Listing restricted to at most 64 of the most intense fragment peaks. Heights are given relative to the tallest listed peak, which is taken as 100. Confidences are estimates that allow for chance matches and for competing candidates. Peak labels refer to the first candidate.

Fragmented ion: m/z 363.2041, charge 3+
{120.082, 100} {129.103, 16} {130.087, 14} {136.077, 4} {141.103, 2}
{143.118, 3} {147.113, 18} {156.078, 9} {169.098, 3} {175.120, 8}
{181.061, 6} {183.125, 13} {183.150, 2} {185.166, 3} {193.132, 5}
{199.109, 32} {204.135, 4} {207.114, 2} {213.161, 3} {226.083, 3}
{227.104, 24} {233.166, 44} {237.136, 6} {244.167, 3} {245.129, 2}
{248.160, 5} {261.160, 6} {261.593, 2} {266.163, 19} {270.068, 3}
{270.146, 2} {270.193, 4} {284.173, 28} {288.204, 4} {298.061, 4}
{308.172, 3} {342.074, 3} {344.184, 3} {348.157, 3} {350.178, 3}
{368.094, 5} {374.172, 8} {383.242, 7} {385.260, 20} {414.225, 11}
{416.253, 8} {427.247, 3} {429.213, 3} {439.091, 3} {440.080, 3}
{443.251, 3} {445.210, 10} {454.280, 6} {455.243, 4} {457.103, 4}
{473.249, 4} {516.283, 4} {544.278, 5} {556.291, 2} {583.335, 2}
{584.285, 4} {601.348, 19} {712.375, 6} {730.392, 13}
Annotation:
ion	m/z
Imm-F	120.082
y1-H2O	129.103
y1-NH3	130.087
y1	147.113
int PE-CO	199.109
int PE	227.104
a2	233.166
int VH	237.136
int FP	245.129
b2	261.160
y2-H2O	266.163
y2	284.173
int AVH	308.172
int EFA	348.157
int FPE	374.172
y3	383.242
y7^2+	414.225
int PEFA	445.210
y4	454.280
int FAVH	455.243
int PEFAV	544.278
y5	601.348
y6-H2O	712.375
y6	730.392
Peptide: LFPEFAVHK
Confidence: near certain, 99%
Mods: none; Formula: C54H78N12O12; Theoretical neutral mass: 1086.5862 Da; Precursor error: +3.9 ppm; Bonds covered: 7 of 8; Measured neutral mass: 1086.590 Da; Residues the ladder does not order: L1-F2

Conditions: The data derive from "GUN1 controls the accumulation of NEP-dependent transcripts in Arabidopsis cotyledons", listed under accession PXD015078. The specimen is from Arabidopsis thaliana. Soluble protein extracts from 6-day-old seedlings grown on plates with or without the plastid translation inhibitor lincomycin were analysed by DDA proteomics to find chloroplast transit peptide fragments. Wild type and gun1 mutants were compared; the runs here are wild type (Col-0) only. Experimental condition: strain: Col-0; genotype: wild type; material: seedlings (cotyledons); treatment: none (no lincomycin); time: 6 days after sowing; extract: soluble protein fraction. Cleaved with trypsin. Instrument = Q Exactive.